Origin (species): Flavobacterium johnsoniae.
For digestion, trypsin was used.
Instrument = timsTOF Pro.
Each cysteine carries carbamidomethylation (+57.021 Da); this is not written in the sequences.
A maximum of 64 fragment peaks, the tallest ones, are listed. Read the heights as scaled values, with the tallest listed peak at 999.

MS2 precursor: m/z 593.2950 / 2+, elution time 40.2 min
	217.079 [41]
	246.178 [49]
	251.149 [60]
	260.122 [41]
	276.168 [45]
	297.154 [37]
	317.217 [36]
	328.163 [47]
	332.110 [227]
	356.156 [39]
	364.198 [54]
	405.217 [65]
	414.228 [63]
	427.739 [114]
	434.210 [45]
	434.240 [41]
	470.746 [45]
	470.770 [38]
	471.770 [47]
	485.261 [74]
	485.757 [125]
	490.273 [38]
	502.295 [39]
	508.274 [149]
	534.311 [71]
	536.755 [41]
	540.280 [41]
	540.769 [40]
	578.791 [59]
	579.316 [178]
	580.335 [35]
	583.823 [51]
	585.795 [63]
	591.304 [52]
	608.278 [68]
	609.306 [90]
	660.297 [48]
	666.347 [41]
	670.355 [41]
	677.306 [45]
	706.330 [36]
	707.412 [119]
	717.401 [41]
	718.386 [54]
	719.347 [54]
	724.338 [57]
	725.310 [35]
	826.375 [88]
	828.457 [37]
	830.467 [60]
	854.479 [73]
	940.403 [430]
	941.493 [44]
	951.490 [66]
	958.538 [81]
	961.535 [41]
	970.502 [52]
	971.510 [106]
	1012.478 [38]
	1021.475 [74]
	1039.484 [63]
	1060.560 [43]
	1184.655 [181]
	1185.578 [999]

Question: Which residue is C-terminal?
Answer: That is lysine (K).

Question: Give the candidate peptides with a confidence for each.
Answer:
* SEDFKAFDVK (confident, 99%)

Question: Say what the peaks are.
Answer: 217.079 [b2], 246.178 [y2], 332.110 [b3], 427.739 [y7^2], 485.261 [y8^2], 490.273 [y4-18], 508.274 [y4], 540.769 [y9-18^2], 579.316 [y5], 660.297 [b6-18], 707.412 [y6], 854.479 [y7], 940.403 [b8], 951.490 [y8-18], 1021.475 [b9-18], 1039.484 [b9], 1185.578 [p]

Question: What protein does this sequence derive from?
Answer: Predicted metalloprotease, contains C-terminal PDZ domain (SAMN05444388_105107, A0A1M5NS18), residues 78 to 87.

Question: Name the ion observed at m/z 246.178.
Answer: The peak at m/z 246.178 is y2: the last 2 residues (VK), charge 1+.

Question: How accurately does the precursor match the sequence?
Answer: Calculated m/z 593.2930 implies an error of +3.4 ppm.